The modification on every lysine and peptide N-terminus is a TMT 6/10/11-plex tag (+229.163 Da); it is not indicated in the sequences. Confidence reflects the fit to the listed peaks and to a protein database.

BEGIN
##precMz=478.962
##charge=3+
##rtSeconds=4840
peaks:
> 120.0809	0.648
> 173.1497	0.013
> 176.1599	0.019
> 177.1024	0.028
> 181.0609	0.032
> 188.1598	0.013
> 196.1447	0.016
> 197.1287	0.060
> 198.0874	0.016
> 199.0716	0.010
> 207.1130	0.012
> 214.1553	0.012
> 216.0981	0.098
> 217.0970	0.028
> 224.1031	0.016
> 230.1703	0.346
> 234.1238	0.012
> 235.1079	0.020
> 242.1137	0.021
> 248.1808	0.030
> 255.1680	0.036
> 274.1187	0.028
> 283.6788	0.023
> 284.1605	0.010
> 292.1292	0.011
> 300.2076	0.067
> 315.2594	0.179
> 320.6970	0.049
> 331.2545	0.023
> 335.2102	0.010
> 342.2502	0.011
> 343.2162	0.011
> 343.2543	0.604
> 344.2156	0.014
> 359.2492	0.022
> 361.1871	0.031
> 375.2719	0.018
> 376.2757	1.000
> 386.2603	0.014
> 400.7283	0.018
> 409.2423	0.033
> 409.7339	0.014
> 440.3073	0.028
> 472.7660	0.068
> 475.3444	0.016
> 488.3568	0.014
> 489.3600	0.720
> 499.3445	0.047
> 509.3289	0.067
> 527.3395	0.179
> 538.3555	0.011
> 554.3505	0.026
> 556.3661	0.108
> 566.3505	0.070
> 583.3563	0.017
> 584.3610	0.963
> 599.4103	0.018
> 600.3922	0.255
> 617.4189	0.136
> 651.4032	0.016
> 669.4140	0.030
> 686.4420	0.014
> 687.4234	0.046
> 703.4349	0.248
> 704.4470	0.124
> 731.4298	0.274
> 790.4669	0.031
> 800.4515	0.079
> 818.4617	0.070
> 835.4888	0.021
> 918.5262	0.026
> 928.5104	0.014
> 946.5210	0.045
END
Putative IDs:
1. LPSGFSQLK (prob. 99%)
Modified residues: only the fixed ones
Elemental formula: C61[13C]8H113N13[15N]2O17
Intensity explained: 89%
Bond coverage: 8 of 8
Observed mass: 1433.864 Da
Order taken from the database: none
Fragment annotation: 120.0809 -> immonium F, 198.0874 -> int. SQ-18, 207.1130 -> int. FS-28, 216.0981 -> int. SQ, 217.0970 -> int. FS-18, 224.1031 -> int. PSG-18, 230.1703 -> tag ion, 235.1079 -> int. FS, 242.1137 -> int. PSG, 274.1187 -> int. SGF-18, 292.1292 -> int. SGF, 315.2594 -> a1, 343.2543 -> b1, 344.2156 -> y4-17^2+, 359.2492 -> y1-17, 376.2757 -> y1, 440.3073 -> b2, 489.3600 -> y2, 499.3445 -> a3, 509.3289 -> b3-18, 527.3395 -> b3, 556.3661 -> a4, 566.3505 -> b4-18, 584.3610 -> b4, 599.4103 -> y3-18, 600.3922 -> y3-17, 617.4189 -> y3, 686.4420 -> y4-18, 687.4234 -> y4-17, 703.4349 -> a5, 704.4470 -> y4, 731.4298 -> b5, 790.4669 -> a6, 800.4515 -> b6-18, 818.4617 -> b6, 918.5262 -> a7, 928.5104 -> b7-18, 946.5210 -> b7

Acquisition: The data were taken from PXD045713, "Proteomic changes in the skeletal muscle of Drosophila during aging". The sample was sourced from Drosophila melanogaster. Sample conditions: run type: fraction series; strain: w1118; material: thorax (skeletal muscle), male; mixed conditions: age 1 week and 8 weeks; fraction: 12. The protease used was trypsin. Spectra from Orbitrap Fusion, fragmentation method HCD.